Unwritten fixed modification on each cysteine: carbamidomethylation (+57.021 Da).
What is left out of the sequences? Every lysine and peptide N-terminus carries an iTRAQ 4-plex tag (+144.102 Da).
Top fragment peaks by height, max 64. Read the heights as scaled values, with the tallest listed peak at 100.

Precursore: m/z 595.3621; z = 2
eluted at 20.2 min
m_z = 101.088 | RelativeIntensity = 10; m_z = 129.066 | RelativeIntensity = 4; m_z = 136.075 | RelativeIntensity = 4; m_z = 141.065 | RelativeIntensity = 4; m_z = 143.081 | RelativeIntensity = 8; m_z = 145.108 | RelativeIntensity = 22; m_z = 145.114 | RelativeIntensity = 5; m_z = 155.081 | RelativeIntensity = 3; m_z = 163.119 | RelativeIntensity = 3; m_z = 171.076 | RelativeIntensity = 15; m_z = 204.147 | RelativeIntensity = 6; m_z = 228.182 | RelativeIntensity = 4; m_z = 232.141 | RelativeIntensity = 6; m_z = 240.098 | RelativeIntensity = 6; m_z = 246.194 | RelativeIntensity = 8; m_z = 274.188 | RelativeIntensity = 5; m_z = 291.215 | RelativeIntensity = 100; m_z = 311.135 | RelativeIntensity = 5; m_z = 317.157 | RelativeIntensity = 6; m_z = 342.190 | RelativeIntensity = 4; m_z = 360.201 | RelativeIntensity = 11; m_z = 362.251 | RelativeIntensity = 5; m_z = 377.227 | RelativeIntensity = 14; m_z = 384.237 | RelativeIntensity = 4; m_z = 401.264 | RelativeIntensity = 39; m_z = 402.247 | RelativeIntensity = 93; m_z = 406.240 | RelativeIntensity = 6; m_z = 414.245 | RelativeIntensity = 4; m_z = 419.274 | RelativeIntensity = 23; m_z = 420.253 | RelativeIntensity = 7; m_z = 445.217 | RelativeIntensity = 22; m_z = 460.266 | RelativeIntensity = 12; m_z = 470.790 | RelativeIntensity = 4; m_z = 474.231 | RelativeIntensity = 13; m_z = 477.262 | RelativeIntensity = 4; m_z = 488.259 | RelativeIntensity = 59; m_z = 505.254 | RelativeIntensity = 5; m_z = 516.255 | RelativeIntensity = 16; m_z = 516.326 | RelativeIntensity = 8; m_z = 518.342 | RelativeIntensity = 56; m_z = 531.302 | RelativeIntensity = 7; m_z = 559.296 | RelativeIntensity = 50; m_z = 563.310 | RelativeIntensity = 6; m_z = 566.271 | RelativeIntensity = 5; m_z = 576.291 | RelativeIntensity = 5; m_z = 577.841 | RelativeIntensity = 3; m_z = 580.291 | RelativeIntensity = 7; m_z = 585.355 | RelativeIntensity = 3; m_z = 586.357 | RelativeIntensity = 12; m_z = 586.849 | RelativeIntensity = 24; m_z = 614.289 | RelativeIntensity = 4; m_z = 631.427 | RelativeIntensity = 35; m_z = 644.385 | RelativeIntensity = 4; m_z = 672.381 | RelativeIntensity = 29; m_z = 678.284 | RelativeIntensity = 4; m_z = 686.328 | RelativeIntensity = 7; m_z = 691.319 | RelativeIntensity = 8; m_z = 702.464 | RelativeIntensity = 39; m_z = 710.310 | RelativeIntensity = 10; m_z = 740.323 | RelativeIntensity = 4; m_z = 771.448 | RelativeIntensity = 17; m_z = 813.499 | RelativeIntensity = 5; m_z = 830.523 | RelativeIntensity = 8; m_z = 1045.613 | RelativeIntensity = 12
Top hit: SQQALVQK
Match probability: 0.99
Calculated monoisotopic mass: 1188.7070 Da; Error: +2.2 ppm; Share of listed intensity explained: 71%; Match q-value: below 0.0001; Species: Homo sapiens
Assignments: cleaved tag (145.108), a1 (204.147), b1 (232.141), y1-NH3 (274.188), y1 (291.215), b2-H2O (342.190), b2 (360.201), y2-H2O (401.264), y2-NH3 (402.247), y2 (419.274), a3 (460.266), b3 (488.259), y3 (518.342), a4 (531.302), b4 (559.296), prec-H2O^2+ (586.357), prec-NH3^2+ (586.849), y4 (631.427), a5 (644.385), b5 (672.381), y5 (702.464), b6 (771.448), y6-NH3 (813.499), y6 (830.523)

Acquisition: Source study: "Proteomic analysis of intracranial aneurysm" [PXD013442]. Source species: Homo sapiens. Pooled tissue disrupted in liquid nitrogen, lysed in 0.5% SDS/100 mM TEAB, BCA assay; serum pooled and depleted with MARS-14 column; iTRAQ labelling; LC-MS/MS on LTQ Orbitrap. Experimental condition: material: brain vessel tissue; groups in itraq mix: control and three intracranial aneurysm subgroups (pooled). The digestion used trypsin. MS2 spectra: HCD, acquired on LTQ Orbitrap.